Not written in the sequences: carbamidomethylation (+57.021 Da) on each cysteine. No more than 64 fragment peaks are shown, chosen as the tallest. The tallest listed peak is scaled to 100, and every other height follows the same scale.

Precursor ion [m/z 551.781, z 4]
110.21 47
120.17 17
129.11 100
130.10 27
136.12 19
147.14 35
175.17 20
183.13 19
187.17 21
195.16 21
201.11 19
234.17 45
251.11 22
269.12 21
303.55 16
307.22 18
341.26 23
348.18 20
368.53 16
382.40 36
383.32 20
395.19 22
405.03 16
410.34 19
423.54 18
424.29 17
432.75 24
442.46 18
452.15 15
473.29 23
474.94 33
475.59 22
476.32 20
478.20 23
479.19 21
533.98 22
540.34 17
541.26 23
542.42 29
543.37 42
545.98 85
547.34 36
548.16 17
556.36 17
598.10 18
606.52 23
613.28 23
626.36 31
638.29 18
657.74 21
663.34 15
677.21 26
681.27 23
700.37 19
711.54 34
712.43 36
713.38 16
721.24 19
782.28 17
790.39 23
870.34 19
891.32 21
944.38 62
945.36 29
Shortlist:
- HGSITQGTPLHMPPHHLESK	high, 99%
Mods: none; Monoisotopic mass: 2203.0957 Da; Bond coverage: 11 of 19; From protein: Smrter, isoform G (Smr, M9PGZ8); Species: Drosophila melanogaster; Measured neutral mass: 2203.095 Da; Residues whose order the peaks leave open: H1-G2, S3-I4, T5-G7, P9-L10, H11-M12, P14-H15, L17-E18
Peak annotations: 110.21 immonium H; 129.11 y1-H2O; 147.14 y1; 195.16 b2; 234.17 y2; 307.22 y5^2+; 341.26 b7^2+; 395.19 b4; 405.03 y10^3+; 424.29 y7^2+; 474.94 y12^3+; 476.32 y4; 478.20 b5-H2O; 547.34 precursor-H2O^4+; 556.36 b11-H2O^2+; 613.28 y5; 663.34 y11^2+ or b7-H2O; 681.27 b7; 711.54 y12^2+; 782.28 b8; 944.38 y8; 945.36 y8 isotope

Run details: The study covers Drosophila melanogaster and Homo sapiens. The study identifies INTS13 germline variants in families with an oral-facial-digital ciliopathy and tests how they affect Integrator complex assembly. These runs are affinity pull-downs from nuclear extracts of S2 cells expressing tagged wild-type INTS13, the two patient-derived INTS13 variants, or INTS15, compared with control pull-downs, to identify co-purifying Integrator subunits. Experimental condition: strain: S2. Digest: trypsin. Spectra from Orbitrap Fusion. Fragment masses are of low resolution, good to about 0.5 m/z.